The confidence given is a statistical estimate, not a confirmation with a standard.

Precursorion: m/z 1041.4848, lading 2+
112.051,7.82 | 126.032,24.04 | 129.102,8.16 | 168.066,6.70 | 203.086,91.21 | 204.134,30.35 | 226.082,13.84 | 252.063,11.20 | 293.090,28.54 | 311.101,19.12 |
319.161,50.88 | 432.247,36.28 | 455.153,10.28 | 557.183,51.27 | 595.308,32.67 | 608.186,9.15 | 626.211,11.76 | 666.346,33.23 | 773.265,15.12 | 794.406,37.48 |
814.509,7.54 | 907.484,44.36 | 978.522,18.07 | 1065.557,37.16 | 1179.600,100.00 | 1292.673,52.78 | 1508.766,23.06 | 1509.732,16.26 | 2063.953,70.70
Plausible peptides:
- QNDDTSEINSALQAYIDGK: 0.99
Modified residues: none; Formula: C86H136N24O36; Calculated mass: 2080.9549 Da; Matched intensity: 66%; Source protein: Uncharacterized protein (A0A913XD70); Location: 430-448; Measured neutral mass: 2080.955 Da; Residues whose order the peaks leave open: Q1-T5, S6-E7, G18-K19
Ions assigned: 129.10: y1-H2O, 204.13: y2, 226.08: b2-NH3, 319.16: y3, 432.25: y4, 455.15: b4-H2O, 557.18: b5-NH3, 595.31: y5, 666.35: y6, 773.27: b7-NH3, 794.41: y7, 907.48: y8, 978.52: y9, 1065.56: y10, 1179.60: y11, 1292.67: y12, 1508.77: y14

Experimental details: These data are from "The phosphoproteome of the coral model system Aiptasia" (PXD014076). Sample source (organism): Exaiptasia diaphana. Recorded for this sample: material: whole anemones; extract: TiO2 phosphopeptide enrichment after high pH fractionation. Proteolysis was carried out with trypsin. The software merged each recognised isotope cluster into one peak at charge 1.